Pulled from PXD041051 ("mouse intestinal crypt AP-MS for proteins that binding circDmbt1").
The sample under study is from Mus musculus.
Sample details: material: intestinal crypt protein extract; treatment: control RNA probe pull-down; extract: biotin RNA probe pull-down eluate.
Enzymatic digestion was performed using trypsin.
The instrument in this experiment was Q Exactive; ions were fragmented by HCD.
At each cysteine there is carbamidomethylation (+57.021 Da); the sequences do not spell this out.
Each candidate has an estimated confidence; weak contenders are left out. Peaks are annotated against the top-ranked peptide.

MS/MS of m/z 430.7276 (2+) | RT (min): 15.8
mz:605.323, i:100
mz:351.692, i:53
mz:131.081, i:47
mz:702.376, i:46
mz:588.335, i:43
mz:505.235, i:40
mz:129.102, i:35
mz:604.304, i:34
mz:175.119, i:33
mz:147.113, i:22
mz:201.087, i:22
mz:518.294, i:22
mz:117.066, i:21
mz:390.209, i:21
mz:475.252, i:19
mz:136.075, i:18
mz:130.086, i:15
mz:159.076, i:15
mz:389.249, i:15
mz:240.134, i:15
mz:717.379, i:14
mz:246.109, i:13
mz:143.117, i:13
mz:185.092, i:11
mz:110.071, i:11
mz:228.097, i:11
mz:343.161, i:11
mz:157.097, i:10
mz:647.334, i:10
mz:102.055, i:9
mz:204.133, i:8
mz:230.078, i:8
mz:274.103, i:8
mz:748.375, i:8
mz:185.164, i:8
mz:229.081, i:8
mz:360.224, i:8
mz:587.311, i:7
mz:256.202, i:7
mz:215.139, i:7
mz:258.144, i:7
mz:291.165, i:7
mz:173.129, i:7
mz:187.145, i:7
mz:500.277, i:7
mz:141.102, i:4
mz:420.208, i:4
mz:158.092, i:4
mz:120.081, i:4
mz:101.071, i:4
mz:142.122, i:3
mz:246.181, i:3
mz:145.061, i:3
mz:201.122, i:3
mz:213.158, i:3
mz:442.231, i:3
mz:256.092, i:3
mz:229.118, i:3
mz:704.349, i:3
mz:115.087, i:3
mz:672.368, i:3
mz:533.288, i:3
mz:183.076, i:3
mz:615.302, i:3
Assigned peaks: y1 +R (175.119) | y3 +TL (389.249) | y4 +E (518.294) | y5 +S (605.323) | y6 +P (702.376) | y6++ (351.692) | b2 +SA (159.076) | b4 +PS (343.161) | y1-NH3 (158.092) | y4-H2O (500.277) | y5-H2O (587.311) | a2 (131.081) | imm E (102.055)
Best match: SAPSETLR [98%]
Elemental formula: C35H61N11O14
Theoretical neutral mass: 859.4399 Da
Intensity explained: 40%
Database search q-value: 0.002
Organism: Mus musculus
Observed mass: 859.441 Da